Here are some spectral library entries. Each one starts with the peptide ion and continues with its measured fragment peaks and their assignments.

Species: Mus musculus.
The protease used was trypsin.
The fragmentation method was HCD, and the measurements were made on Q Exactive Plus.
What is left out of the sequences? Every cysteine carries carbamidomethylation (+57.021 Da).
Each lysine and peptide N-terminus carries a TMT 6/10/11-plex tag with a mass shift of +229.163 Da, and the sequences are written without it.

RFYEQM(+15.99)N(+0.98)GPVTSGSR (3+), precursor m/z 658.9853
<peaks>
picco 101.0710: 75 "imm Q"
picco 102.0549: 73 "imm E"
picco 110.0711: 63
picco 112.0868: 75 "imm R-NH3"
picco 115.0865: 60
picco 136.0751: 188 "imm Y"
picco 158.0918: 157 "y1-NH3"
picco 169.1327: 163 "int(PV-CO)"
picco 175.1181: 354 "y1"
picco 193.6385: 95 "b1^2"
picco 197.1276: 67 "int(PV)"
picco 213.0863: 60
picco 230.1691: 393 "intact tag"
picco 241.0805: 76
picco 245.1230: 77 "y2-NH3"
picco 246.1547: 116
picco 253.1748: 139
picco 302.1448: 68 "y3-NH3"
picco 319.1707: 78 "y3"
picco 334.7058: 156
picco 342.1280: 109
picco 369.2421: 67
picco 370.1229: 98
picco 376.2739: 102
picco 389.1765: 79 "y4-NH3"
picco 399.2271: 231
picco 406.2025: 213 "y4"
picco 413.2245: 280 "b4^2"
picco 421.7379: 75
picco 434.7462: 94
picco 446.2424: 79
picco 463.2552: 290
picco 477.2532: 306 "b5^2"
picco 490.2226: 70 "y5-NH3"
picco 507.2496: 362 "y5"
picco 516.3103: 143 "b2-NH3"
picco 518.7726: 118
picco 527.7780: 201
picco 540.2955: 61
picco 540.7955: 89
picco 549.2808: 97
picco 559.7755: 60
picco 560.2770: 93
picco 574.3011: 65
picco 576.2850: 949
picco 604.7957: 113
picco 606.3180: 111 "y6"
picco 608.2820: 177 "b7^2"
picco 609.6359: 61
picco 631.9804: 100
picco 636.7932: 65 "b8^2"
picco 637.6536: 706 "p-CH4SO^3"
picco 653.3218: 71
picco 679.3738: 176 "b3-NH3"
picco 688.8610: 60
picco 703.3692: 245 "y7"
picco 742.3806: 60 "y8-H2O"
picco 743.3679: 79 "y8-NH3"
picco 760.3905: 999 "y8"
picco 808.4144: 156 "b4-NH3"
picco 825.4440: 89 "b4"
picco 829.4125: 65
picco 875.4165: 105 "y9"
picco 958.4498: 64 "y10-CH4SO"
</peaks>
Estimated confidence: 0.99

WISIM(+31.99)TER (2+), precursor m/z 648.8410
<peaks>
picco 101.0711: 87
picco 102.0551: 60 "imm E"
picco 110.0713: 999
picco 112.0870: 70 "imm R-NH3"
picco 115.0866: 58
picco 116.0706: 68
picco 120.0807: 73
picco 136.0424: 41
picco 136.0754: 89
picco 155.0921: 52
picco 158.0919: 172 "y1-NH3"
picco 173.1491: 44
picco 175.1185: 618 "y1"
picco 175.1558: 47
picco 176.1591: 61
picco 181.1080: 40
picco 186.1232: 50
picco 188.1591: 104
picco 200.1022: 40
picco 201.1229: 38
picco 209.1026: 61
picco 214.1178: 36
picco 230.1695: 890 "intact tag"
picco 231.0962: 44
picco 243.1078: 42
picco 248.1799: 755
picco 269.1236: 40
picco 271.1754: 53
picco 288.2021: 64
picco 315.2582: 111
picco 343.2530: 198
picco 376.2746: 88
picco 383.2436: 77
picco 388.2530: 79 "a1"
picco 397.2398: 62
picco 405.7538: 78
picco 416.2480: 199 "b1"
picco 456.3366: 153
picco 461.2705: 84
picco 487.2970: 88
picco 514.2954: 39
picco 518.2914: 77
picco 529.3325: 89 "b2"
picco 557.3850: 63
picco 585.3793: 471
picco 598.3545: 37 "b3-H2O"
picco 616.3672: 128 "b3"
picco 627.3334: 43
picco 628.4214: 59
picco 640.3362: 91 "p-NH3^2"
picco 656.4161: 401
picco 711.4409: 41 "b4-H2O"
picco 717.3850: 40
picco 729.4479: 79 "b4"
picco 729.9235: 88
picco 768.3531: 88 "y6"
picco 793.4763: 60
picco 836.4807: 44
picco 881.4369: 108 "y7"
picco 892.4791: 101 "b5"
picco 1067.5153: 63
picco 1122.5349: 59
picco 1138.5507: 103
picco 1139.5527: 217
</peaks>
Estimated confidence: 0.90

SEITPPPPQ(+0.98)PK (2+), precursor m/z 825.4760
<peaks>
picco 110.0715: 83
picco 136.0754: 84
picco 158.0921: 42
picco 173.1492: 57
picco 175.1184: 166
picco 175.1561: 57
picco 176.1591: 80
picco 186.1523: 39
picco 188.1595: 68
picco 195.1122: 119 "int(PP)"
picco 227.1023: 56 "int(PQ(+0.98))"
picco 229.1665: 22
picco 230.1696: 882 "intact tag"
picco 248.1801: 119
picco 272.1711: 21
picco 289.2068: 77 "a1"
picco 296.1601: 44 "int(TPP)"
picco 317.2012: 233 "b1"
picco 321.6870: 21
picco 324.1549: 79 "int(PPQ(+0.98))"
picco 345.1966: 22
picco 376.2746: 173 "y1"
picco 398.7411: 189 "y5^2"
picco 402.2466: 21
picco 418.2484: 190 "a2"
picco 421.2065: 86 "int(PPPQ(+0.98))"
picco 428.2340: 43 "b2-H2O"
picco 439.2177: 22
picco 446.2437: 616 "b2"
picco 447.7697: 95
picco 473.3276: 999 "y2"
picco 490.2648: 43
picco 495.7926: 80 "y7^2"
picco 496.2952: 174
picco 508.2597: 21
picco 518.2596: 138 "int(PPPPQ(+0.98))"
picco 531.3335: 128 "a3"
picco 559.3276: 362 "b3"
picco 583.8569: 61
picco 602.3701: 57 "y3"
picco 616.3465: 154
picco 616.3770: 25
picco 616.3914: 25
picco 632.3785: 75 "a4"
picco 642.3640: 127 "b4-H2O"
picco 660.3753: 515 "b4"
picco 699.4211: 199 "y4"
picco 713.4000: 47
picco 739.4150: 45 "b5-H2O"
picco 757.4260: 25 "b5"
picco 758.4298: 43
picco 774.3854: 42
picco 794.4239: 53
picco 796.4738: 390 "y5"
picco 797.4772: 439
picco 803.9675: 21
picco 835.4562: 23
picco 836.4625: 45 "b6-H2O"
picco 893.5273: 228 "y6"
picco 990.5781: 216 "y7"
picco 991.5827: 346
picco 1092.6259: 41
picco 1178.6370: 34
picco 1495.8251: 22
</peaks>
Estimated confidence: 0.99